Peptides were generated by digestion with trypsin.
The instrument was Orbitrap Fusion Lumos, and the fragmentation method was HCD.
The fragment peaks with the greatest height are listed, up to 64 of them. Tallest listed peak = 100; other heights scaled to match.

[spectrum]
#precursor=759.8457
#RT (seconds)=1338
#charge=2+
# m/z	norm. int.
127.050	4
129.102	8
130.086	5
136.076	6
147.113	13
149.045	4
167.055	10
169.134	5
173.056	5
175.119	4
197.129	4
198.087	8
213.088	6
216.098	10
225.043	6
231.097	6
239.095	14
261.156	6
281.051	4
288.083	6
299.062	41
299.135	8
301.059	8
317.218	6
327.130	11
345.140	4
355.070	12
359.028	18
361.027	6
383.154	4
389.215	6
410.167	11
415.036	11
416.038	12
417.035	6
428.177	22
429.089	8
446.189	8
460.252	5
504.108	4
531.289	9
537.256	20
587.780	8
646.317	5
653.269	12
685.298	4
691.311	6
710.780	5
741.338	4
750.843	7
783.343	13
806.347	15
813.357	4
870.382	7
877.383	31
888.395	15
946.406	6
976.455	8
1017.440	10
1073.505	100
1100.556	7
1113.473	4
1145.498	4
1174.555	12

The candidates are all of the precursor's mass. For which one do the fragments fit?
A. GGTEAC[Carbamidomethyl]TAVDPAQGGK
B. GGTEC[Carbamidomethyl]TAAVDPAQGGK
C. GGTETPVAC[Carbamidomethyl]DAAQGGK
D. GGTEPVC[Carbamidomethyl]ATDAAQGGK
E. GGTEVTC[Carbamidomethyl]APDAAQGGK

Candidate C. The b and y ions that match come to 8 for A, 8 for B, 16 for C, 10 for D and 10 for E.

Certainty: confident
Peaks accounted for: y1-18 (129.10) | y1-17 (130.09) | y1 (147.11) | PV-28 internal (169.13) | PV internal (197.13) | b3-18 (198.09) | TE-18 internal (213.09) | b3 (216.10) | TE internal (231.10) | y3 (261.16) | b4-18 (327.13) | b4 (345.14) | y4 (389.22) | b5-18 (428.18) | b5 (446.19) | y5 (460.25) | y6 (531.29) | y11^2 (537.26) | y12^2 (587.78) | y7 (646.32) | precursor-18^2 (750.84) | y8 (806.35) | y9 (877.38) | y10 (976.46) | y11 (1073.51) | y12 (1174.56)